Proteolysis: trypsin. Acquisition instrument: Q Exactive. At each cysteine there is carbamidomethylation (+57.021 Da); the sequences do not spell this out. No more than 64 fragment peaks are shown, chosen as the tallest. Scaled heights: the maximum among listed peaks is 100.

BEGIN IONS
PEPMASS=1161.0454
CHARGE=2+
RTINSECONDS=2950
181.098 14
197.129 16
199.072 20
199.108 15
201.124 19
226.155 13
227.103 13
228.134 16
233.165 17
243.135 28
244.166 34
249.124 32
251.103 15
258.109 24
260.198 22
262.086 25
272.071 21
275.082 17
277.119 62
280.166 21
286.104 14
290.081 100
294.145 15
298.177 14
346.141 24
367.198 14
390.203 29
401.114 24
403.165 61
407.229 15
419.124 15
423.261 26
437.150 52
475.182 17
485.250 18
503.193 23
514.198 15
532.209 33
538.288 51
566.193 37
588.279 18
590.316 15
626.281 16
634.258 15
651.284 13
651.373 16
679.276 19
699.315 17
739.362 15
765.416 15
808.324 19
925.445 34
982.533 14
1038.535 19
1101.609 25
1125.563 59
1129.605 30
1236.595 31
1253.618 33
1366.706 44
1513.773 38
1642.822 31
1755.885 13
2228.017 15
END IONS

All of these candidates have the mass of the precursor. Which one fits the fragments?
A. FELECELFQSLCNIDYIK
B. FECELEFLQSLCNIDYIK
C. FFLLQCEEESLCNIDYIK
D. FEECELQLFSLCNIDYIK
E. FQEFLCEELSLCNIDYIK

(B)

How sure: high, 99%
Peak labels:
ion	m/z
internal-EC	290.08
b2	277.12
internal-CEL	403.17
y9	1125.56
b3	437.15
y4	538.29
y11	1366.71
y12	1513.77
b4	566.19
y7	925.45
internal-ECEL	532.21
y10	1253.62
a2	249.12
y13	1642.82
y10-NH3	1236.60
internal-LEF	390.20
internal-EL	243.14
y3	423.26
internal-EC-CO	262.09
internal-ECE-H2O	401.11
internal-CNID	503.19
y2	260.20
internal-EC-H2O	272.07
y8	1038.54
b6	808.32
b5	679.28
internal-SL	201.12
internal-CN	275.08
internal-NI	228.13
y5	651.37
y6	765.42
internal-ECE	419.12
a5	651.28